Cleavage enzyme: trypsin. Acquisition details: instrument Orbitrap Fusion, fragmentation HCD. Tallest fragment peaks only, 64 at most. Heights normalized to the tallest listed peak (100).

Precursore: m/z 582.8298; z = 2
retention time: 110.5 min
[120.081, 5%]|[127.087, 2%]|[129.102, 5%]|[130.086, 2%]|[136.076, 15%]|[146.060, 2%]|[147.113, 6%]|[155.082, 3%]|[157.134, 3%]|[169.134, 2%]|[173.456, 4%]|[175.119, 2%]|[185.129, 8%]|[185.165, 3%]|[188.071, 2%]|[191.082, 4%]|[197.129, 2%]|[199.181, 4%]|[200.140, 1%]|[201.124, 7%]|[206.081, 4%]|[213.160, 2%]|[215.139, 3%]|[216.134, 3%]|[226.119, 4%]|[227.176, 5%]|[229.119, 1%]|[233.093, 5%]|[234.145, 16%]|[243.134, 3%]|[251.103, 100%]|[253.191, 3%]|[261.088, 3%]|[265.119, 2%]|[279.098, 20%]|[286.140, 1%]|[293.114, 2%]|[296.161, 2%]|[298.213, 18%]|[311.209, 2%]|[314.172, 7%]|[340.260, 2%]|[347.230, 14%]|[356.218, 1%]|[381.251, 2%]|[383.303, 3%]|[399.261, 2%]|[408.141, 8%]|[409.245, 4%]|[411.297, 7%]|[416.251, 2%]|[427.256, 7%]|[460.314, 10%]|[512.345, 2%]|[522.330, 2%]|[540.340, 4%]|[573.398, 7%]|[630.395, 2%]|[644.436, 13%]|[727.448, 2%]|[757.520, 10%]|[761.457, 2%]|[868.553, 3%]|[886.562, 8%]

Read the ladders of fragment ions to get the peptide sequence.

Precursor m/z 582.8298 at 2+ works out to 1163.645 Da neutral mass.

y-ion ladder, read starting at the C-terminus, from H2O plus a proton (19.018):
y1 147.113: +128.095 = K
y2 234.145: +87.032 = S
y3 347.230: +113.085 = L/I
y4 460.314: +113.084 = L/I
y5 573.398: +113.084 = L/I
y6 644.436: +71.038 = A
y7 757.520: +113.084 = L/I
y8 886.562: +129.042 = E
MH+ exceeds the last y ion by 278.09, corresponding to a gap that fits D + Y, or F + M, or M + M(+15.99) (order open)

b ions in order from the N-terminus, measured from a proton (1.007):
b2 279.098: +278.091 = a gap that fits D + Y, or F + M, or M + M(+15.99) (order open)
b3 408.141: +129.043 = E

That gives (278.091 Da)ELALLLSK; these steps do not settle the rest. L is written for L/I.

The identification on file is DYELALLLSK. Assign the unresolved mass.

The gap of 278.091 is DY, calculated 278.090.
Total: 1163.644 Da calculated, 1163.645 Da from the precursor.

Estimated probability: 99%
Fragment annotation: 147.11 y1 | 234.15 y2 | 347.23 y3 | 460.31 y4 | 573.40 y5 | 644.44 y6 | 757.52 y7 | 886.56 y8 | 279.10 b2 | 408.14 b3 | 129.10 y1-H2O | 130.09 y1-NH3 | 216.13 y2-H2O | 868.55 y8-H2O | 261.09 b2-H2O | 251.10 a2 | 157.13 int(LA-CO) | 185.13 int(LA) | 199.18 int(LL-CO) | 201.12 int(LS) | 215.14 int(EL-CO) | 227.18 int(LL) | 243.13 int(EL) | 265.12 int(YE-CO) | 293.11 int(YE) | 296.16 int(ELA-H2O) | 298.21 int(LAL) | 314.17 int(ELA) | 340.26 int(LLL) | 411.30 int(LALL) | 427.26 int(ELAL) | 136.08 Y immonium